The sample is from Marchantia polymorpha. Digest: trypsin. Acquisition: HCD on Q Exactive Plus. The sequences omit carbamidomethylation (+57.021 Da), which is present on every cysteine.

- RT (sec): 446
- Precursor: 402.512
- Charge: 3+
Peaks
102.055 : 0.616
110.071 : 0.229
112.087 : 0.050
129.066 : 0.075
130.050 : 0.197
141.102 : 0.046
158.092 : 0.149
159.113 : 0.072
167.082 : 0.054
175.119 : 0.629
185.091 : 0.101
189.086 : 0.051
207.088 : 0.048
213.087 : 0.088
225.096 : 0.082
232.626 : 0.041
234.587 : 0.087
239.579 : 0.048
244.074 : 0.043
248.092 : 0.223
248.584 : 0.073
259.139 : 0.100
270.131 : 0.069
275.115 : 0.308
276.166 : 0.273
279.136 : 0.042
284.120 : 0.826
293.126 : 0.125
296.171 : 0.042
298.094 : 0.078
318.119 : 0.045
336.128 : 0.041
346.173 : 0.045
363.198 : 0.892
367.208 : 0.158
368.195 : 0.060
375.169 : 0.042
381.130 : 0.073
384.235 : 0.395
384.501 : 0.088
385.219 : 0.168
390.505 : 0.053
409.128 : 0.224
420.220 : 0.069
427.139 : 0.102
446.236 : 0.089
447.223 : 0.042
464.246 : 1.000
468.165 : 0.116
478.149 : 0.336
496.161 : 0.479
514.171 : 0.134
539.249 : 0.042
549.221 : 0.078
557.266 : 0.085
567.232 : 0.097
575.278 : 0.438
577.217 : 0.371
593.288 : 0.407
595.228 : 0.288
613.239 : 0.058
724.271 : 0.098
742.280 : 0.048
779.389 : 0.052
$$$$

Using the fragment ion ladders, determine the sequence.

The precursor has m/z 402.512 and charge 3+, which gives a neutral mass of 1204.514 Da.

y series read C-terminus first; origin at water plus a proton (19.018):
y1 175.119: +156.101 = R
y2 276.166: +101.047 = T
y3 363.198: +87.032 = S
y4 464.246: +101.048 = T
y5 593.288: +129.042 = E
y7 779.389: +186.101 = perhaps S + V (order unknown)
Subtract the last y ion from the whole peptide (MH+): 426.13 = a stretch of undetermined residues

b series, read from the N-terminus, starting from a proton (1.007):
b? 427.139: +426.132 = a stretch of undetermined residues
b? 514.171: +87.032 = S
b? 613.239: +99.068 = V
b? 742.280: +129.041 = E

Together the steps give <426.132>SVETSTR, with each open stretch written as its mass.

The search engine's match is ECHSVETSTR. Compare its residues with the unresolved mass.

- EC(cam)H: calculated 426.132, observed 426.132
Its calculated mass is 1204.514 Da, and the precursor gives 1204.514.

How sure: 99%
Annotation:
102.055 → a1+
110.071 → imm. H
112.087 → imm. R-NH3
158.092 → y1-NH3+
175.119 → y1+
189.086 → internal TS
207.088 → internal HS-H2O
225.096 → internal HS
232.626 → y4++
248.584 → b4-H2O++
259.139 → y2-NH3+
276.166 → y2+
298.094 → internal CH
346.173 → y3-NH3+
363.198 → y3+
409.128 → b3-H2O+
427.139 → b3+
446.236 → y4-H2O+
447.223 → y4-NH3+
464.246 → y4+
496.161 → b4-H2O+
514.171 → b4+
575.278 → y5-H2O+
593.288 → y5+
595.228 → b5-H2O+
613.239 → b5+
724.271 → b6-H2O+
742.280 → b6+
779.389 → y7+